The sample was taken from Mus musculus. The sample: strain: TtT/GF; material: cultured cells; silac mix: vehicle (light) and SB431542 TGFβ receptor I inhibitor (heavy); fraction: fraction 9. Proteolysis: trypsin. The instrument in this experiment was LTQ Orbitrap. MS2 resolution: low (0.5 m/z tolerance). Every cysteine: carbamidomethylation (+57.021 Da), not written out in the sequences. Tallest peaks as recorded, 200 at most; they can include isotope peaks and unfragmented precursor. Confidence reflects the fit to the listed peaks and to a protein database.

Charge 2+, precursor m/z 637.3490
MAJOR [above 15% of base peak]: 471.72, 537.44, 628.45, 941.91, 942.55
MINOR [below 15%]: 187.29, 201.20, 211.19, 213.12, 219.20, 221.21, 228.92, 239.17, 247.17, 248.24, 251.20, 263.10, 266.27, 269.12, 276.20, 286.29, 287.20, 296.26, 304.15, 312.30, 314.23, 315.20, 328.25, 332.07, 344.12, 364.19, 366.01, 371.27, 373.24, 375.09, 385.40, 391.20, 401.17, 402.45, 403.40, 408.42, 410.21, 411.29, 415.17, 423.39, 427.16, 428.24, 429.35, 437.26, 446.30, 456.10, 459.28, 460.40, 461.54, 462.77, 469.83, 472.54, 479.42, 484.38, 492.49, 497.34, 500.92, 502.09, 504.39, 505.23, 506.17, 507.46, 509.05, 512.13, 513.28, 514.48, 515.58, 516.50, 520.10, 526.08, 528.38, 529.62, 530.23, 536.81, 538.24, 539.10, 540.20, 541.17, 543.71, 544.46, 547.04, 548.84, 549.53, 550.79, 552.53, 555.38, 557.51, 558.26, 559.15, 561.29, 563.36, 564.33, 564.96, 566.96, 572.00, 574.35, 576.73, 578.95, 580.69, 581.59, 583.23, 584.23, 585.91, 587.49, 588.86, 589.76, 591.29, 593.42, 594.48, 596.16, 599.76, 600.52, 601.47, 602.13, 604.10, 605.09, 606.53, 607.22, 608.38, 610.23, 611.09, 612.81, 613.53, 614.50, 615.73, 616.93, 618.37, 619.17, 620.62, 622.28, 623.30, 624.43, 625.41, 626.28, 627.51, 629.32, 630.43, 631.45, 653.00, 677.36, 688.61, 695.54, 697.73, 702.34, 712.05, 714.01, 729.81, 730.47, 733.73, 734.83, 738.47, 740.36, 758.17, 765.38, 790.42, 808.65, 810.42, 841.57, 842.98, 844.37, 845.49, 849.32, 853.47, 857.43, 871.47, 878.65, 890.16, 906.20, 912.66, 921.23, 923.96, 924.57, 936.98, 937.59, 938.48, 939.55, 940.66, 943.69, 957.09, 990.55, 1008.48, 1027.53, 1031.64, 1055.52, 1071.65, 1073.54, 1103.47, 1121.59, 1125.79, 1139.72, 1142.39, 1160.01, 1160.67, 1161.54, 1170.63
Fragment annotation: y8 at 942.55 | y9++ at 537.44 | y8++ at 471.72 | parent-H2O++ at 628.45 | y10++ at 580.69 | b3-H2O at 314.23 | y9 at 1073.54 | y4 at 516.50 | y7 at 845.49 | y6 at 730.47 | b10 at 1121.59 | y10-H2O++ at 572.00 | y9-H2O++ at 528.38 | y5-NH3 at 614.50 | b9 at 1008.48 | y10 at 1160.67 | y3 at 403.40 | y8-H2O at 924.57 | y8 M+1 at 943.69 | y10 M+1 at 1161.54
Suggested sequence: ISMPDVDLHIK(+6.02) - low, 50% or ISMPDVDLHLK(+6.02) - low, 50%
Leucine and isoleucine cannot be told apart here.
Measured neutral mass: 1272.683 Da